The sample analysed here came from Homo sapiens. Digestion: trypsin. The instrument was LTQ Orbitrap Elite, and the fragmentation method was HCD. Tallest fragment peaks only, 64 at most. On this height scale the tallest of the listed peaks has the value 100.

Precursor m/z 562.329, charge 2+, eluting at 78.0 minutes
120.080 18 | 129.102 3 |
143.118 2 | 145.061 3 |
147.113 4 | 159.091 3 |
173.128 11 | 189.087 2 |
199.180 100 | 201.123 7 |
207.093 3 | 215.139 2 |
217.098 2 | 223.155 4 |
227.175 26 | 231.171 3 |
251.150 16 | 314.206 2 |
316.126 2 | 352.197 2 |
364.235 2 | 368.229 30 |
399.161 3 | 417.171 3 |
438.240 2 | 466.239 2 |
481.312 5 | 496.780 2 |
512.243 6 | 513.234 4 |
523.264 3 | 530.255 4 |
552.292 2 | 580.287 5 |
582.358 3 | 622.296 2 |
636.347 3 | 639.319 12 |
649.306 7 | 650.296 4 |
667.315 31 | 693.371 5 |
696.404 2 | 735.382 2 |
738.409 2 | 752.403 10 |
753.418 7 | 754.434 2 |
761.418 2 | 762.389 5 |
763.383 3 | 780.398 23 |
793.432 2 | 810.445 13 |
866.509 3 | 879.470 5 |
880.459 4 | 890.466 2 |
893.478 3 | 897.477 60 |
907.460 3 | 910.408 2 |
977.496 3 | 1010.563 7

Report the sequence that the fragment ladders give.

The neutral mass of the precursor (m/z 562.329, 2+) is 1122.643 Da.

y series, C-terminal residue first, counted from water plus a proton (19.018):
y2 231.171: +212.153 = possibly L/I + V (order not shown)
y3 368.229: +137.058 = H
y4 481.312: +113.083 = L/I
y5 582.358: +101.046 = T
y6 696.404: +114.046 = N
y7 753.418: +57.014 = G
y8 810.445: +57.027 = G
y9 897.477: +87.032 = S
y10 1010.563: +113.086 = L/I
Gap from the last y ion to MH+: 113.09 = L/I

We read the b series from the N-terminus, starting from a proton (1.007):
b2 227.175: +226.168 = a mass that would fit L/I + L/I
b3 314.206: +87.031 = S
b? 893.478: +579.272 = unidentified residues
Remaining mass between the last b ion and MH+ - H2O: 212.16 = possibly L/I + V (order not shown)

Partial sequence: LLSGGNTLH{212.153}. L is written for L/I.

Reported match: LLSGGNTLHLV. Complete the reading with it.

212.153: LV, 212.152 by calculation
Its calculated mass is 1122.640 Da, and the precursor gives 1122.643.

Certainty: almost certain, 99%
Interpreted peaks: 199.180 = a2; 897.477 = y9; 368.229 = y3; 227.175 = b2; 251.150 = internal LH; 810.445 = y8; 173.128 = internal LS-CO; 753.418 = y7; 1010.563 = y10; 201.123 = internal LS; 879.470 = y9-H2O; 481.312 = y4; 880.459 = y9-NH3; 223.155 = internal LH-CO; 145.061 = internal SG; 231.171 = y2; 582.358 = y5; 893.478 = b9; 438.240 = b9-H2O++; 696.404 = y6; 364.235 = internal LHL; 314.206 = b3; 496.780 = y10-H2O++; 316.126 = internal SGGN; 352.197 = internal TLH; 466.239 = internal NTLH; 738.409 = b8-H2O; 215.139 = internal TL